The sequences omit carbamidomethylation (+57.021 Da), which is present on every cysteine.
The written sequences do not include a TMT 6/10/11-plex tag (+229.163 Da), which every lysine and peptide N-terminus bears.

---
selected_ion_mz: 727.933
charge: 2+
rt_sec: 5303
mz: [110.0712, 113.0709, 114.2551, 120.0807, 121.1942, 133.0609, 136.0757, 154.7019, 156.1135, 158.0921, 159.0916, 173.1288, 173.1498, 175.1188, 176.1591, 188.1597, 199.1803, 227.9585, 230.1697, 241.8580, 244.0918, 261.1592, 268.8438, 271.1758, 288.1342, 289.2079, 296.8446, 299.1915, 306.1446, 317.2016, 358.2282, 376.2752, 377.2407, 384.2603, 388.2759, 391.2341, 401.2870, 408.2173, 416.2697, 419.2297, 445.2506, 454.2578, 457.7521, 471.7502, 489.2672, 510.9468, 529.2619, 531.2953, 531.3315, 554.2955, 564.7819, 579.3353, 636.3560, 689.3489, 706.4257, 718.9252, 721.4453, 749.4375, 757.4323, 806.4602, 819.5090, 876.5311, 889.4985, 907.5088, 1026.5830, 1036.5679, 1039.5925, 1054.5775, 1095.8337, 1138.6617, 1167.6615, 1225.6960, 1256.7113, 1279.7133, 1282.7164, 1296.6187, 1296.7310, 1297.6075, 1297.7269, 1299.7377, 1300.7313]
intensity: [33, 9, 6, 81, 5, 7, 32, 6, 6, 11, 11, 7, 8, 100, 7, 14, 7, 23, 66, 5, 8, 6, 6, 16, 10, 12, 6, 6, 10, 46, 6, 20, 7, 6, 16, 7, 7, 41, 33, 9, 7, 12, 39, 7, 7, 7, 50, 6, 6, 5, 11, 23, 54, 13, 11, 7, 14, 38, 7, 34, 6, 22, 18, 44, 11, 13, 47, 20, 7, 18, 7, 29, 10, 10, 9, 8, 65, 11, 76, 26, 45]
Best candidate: SVYGIGTFLLR (very high, 99%)
Modified residues: only the fixed ones; Formula: C66[13C]4H112N15[15N]O17; Matched intensity: 54%; Observed mass: 1453.851 Da; Stretches of unproven order: none
Assigned peaks: 120.0807 (Imm-F) | 136.0757 (Imm-Y) | 158.0921 (y1-NH3) | 175.1188 (y1) | 230.1697 (whole tag) | 261.1592 (internal FL) | 271.1758 (y2-NH3) | 288.1342 (internal GTF-H2O) | 289.2079 (a1) | 306.1446 (internal GTF) | 317.2016 (b1) | 384.2603 (y3-NH3) | 388.2759 (a2) | 401.2870 (y3) | 416.2697 (b2) | 419.2297 (internal IGTF) | 531.3315 (y4-NH3) | 579.3353 (b3) | 636.3560 (b4) | 706.4257 (y6) | 718.9252 (precursor-H2O^2) | 721.4453 (a5) | 749.4375 (b5) | 806.4602 (b6) | 819.5090 (y7) | 876.5311 (y8) | 889.4985 (b7-H2O) | 907.5088 (b7) | 1026.5830 (a8) | 1036.5679 (b8-H2O) | 1039.5925 (y9) | 1054.5775 (b8) | 1138.6617 (y10) | 1167.6615 (b9)

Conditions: Sample source (organism): Drosophila melanogaster. Experimental condition: material: embryos; time: 18-24 h after egg laying; extract: anti-HA immunoprecipitation; mixed conditions: BRWD3-HA IP and Oregon-R control IP, 3 replicates each. Digestion of the proteins employed trypsin. Mass spectrometer: Orbitrap Fusion. Fragmentation method: HCD.